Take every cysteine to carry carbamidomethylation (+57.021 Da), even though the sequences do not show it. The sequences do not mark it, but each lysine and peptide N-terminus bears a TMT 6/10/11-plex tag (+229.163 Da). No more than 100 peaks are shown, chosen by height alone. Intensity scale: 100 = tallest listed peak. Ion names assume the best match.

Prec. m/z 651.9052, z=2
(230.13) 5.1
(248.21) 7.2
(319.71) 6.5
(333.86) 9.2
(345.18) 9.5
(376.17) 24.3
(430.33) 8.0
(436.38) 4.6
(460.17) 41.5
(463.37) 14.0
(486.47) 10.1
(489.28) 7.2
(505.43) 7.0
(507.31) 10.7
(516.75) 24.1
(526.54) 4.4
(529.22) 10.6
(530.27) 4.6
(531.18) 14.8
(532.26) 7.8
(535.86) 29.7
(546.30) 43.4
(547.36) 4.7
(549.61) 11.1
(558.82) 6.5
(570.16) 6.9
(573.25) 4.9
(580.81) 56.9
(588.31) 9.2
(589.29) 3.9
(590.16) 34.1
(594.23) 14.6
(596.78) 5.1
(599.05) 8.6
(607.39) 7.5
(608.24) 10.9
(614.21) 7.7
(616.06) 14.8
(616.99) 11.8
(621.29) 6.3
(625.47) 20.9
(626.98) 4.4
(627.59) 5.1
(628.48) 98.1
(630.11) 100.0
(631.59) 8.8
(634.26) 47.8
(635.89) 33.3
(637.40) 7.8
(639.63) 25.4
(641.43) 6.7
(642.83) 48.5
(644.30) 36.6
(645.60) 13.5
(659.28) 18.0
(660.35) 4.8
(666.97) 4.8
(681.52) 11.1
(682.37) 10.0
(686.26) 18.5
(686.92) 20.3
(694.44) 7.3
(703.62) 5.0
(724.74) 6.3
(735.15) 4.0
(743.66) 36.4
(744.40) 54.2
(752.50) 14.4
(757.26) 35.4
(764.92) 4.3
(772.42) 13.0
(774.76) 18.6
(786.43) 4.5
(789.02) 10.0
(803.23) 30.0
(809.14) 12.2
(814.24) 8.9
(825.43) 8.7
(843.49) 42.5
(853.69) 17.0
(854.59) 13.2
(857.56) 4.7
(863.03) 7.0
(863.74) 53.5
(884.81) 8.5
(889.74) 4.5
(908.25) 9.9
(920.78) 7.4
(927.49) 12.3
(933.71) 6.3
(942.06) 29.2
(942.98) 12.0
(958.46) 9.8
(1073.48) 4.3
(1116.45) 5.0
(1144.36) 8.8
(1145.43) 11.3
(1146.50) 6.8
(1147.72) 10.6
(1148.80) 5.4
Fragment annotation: b1 345.18, y1 376.17, b2 460.17, y2 489.28, b3 531.18, y3 546.30, y3 13C 547.36, y4-H2O 641.43, prec-H2O++ 642.83, b4 644.30, y4 659.28, y4 13C 660.35, b5 757.26, y5 772.42, b6 814.24, y6 843.49, b7 927.49, y7 958.46
Proposed peptide: DDALIGLK (prob. 0.99)
Precursor error: -0.2 ppm; Share of listed intensity explained: 23%; Cleavages seen: 7 of 7; Source protein: 4-hydroxybenzoate polyprenyltransferase, mitochondrial (Coq2, Q66JT7); Location: 258-265; Protein's organism: Mus musculus; Order not shown by the fragments: none

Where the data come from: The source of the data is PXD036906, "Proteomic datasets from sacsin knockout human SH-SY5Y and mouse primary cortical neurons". Material from Mus musculus was analysed. Protease: trypsin. For these spectra the fragmentation method was CID. The fragment scans are low resolution (about ±0.5 m/z).